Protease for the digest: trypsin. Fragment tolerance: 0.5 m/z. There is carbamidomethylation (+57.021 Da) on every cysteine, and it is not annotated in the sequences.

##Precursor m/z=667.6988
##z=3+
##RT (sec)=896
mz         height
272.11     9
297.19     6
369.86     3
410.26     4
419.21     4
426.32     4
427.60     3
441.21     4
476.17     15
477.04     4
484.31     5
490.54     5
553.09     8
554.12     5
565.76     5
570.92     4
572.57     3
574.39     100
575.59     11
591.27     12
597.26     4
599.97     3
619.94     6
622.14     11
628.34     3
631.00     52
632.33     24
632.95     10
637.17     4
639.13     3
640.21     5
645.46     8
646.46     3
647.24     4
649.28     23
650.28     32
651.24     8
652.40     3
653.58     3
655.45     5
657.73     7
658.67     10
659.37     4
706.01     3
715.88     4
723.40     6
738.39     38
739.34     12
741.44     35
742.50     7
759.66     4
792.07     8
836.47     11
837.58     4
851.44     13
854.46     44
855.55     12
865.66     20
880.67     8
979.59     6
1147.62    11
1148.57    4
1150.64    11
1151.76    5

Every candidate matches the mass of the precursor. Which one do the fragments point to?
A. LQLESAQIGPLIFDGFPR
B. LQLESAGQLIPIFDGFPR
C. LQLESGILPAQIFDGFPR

C, that is, LQLESGILPAQIFDGFPR. Tally of matched b and y ions: 14 for A, 14 for B and 22 for C.

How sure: firm
Matched peaks: y2 +PR 272.11, y3 +F 419.21, y4 +G 476.17, y5 +D 591.27, y6 +F 738.39, y7 +I 851.44, y7^2+ 426.32, y8 +Q 979.59, y10 +PA 1147.62, y10^2+ 574.39, y11^2+ +L 631.00, y13^2+ +GI 715.88, y14^2+ +S 759.66, y16^2+ +LE 880.67, b4 484.31, b6 +SG 628.34, b7 +I 741.44, b8 +L 854.46, b11 +PAQ 1150.64, b12^2+ +I 632.33, b13^2+ +F 706.01, b15^2+ +DG 792.07, b16^2+ +F 865.66, b7-18 723.40, b8-18 836.47, y4 M+1 477.04, y6 M+1 739.34, b7 M+1 742.50, b8-18 M+1 837.58, b8 M+1 855.55, y10 M+1 1148.57, b11 M+1 1151.76